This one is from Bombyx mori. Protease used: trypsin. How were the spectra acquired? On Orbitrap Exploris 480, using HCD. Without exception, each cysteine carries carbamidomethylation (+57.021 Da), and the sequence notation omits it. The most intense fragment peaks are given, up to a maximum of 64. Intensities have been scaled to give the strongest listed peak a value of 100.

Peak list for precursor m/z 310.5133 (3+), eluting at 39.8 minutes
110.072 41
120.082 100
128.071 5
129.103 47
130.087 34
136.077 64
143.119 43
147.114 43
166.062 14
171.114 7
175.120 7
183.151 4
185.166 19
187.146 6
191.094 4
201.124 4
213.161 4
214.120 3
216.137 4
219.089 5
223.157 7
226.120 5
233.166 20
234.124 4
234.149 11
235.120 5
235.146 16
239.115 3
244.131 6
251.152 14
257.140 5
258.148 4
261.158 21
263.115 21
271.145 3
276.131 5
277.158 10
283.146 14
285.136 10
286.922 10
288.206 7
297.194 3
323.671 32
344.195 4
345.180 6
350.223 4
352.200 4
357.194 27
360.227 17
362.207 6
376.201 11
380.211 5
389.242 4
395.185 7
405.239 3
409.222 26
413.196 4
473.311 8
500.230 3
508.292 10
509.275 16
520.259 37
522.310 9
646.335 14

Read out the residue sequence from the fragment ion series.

The 3+ precursor at m/z 310.5133 corresponds to a neutral mass of 928.518 Da.

y ladder as read from the C-terminus, with water plus a proton (19.018) as the base:
y1 147.114: +128.096 = K
y2 234.149: +87.035 = S
y3 362.207: +128.058 = Q
y4 509.275: +147.068 = F
y5 646.335: +137.060 = H
Last y ion to whole peptide (MH+): 283.19 = residues not identified by this step

Combined: [gap 283.19]HFQSK. These steps give only the mass of each gap.

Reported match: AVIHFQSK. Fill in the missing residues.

AVI weighs 283.190, for the gap of 283.19.
The peptide's calculated mass is 928.513 Da.

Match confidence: 99%
Ion assignments:
y_1: 147.114
y_2: 234.149
y_3: 362.207
y_4: 509.275
y_5: 646.335
y_5(2+): 323.671
y_6(2+): 380.211
b_2: 171.114
y_1-H2O: 129.103
y_1-NH3: 130.087
y_2-H2O: 216.137
y_3-H2O: 344.195
y_3-NH3: 345.180
a_2: 143.119
int VIH: 350.223
int HFQ: 413.196
int HFQS: 500.230
imm(H): 110.072
imm(F): 120.082